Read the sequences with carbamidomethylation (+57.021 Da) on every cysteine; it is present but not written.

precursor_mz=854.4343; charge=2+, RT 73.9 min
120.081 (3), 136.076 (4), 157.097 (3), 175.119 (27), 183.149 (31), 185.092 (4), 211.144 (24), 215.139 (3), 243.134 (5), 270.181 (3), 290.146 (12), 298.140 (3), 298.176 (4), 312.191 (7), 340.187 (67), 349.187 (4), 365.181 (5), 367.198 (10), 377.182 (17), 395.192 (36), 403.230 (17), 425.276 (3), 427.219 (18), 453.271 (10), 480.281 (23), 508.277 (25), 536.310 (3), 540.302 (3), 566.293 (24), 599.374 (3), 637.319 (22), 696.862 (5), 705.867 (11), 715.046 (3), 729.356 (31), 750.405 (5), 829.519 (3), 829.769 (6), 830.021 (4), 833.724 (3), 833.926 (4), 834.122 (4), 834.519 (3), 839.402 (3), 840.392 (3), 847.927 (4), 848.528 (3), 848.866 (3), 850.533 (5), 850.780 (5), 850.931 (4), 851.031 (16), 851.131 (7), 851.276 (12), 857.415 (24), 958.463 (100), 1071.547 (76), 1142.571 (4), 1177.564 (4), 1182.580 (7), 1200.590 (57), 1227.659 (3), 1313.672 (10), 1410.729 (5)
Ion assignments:
958.463  y7
1071.547  y8
340.187  PLE internal
1200.590  y9
395.192  b4
729.356  y5
183.149  PL-CO internal
175.119  y1
508.277  b5
566.293  y4
211.144  PL internal
857.415  y6
480.281  a5
637.319  b6
427.219  SPLE internal
377.182  b4-H2O
403.230  y3
290.146  y2
705.867  y11++
453.271  PLEI internal
367.198  a4
1313.672  y10
1182.580  y9-H2O
1410.729  y11
750.405  b7
243.134  LE internal
696.862  y11-H2O++
136.076  imm(Y)
298.176  SPL internal
185.092  SP internal
1142.571  b10
840.392  y6-NH3
298.140  b3
215.139  IT internal
157.097  SP-CO internal
839.402  y6-H2O
Sequences that fit:
1. [Gln->pyro-Glu]-QVSPLEITQYYLDR: 0.99
Elemental formula: C78H118N18O25
Explained intensity: 85%
Bonds covered: 11 of 13

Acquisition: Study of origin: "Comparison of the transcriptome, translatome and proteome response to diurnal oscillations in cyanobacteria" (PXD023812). Organism(s): Synechocystis sp. PCC 6803 substr. GT-I. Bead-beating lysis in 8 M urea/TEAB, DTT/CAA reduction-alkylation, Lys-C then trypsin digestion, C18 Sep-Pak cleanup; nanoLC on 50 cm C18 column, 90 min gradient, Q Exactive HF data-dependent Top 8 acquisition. Conditions of this sample: strain: PCC 6803 substrain GT-I; material: cells; medium: BG-11; setting: turbidostat photobioreactor, artificial day-night light regime, 7% CO2. Protein digestion was performed with trypsin. Measured on Q Exactive HF (HCD).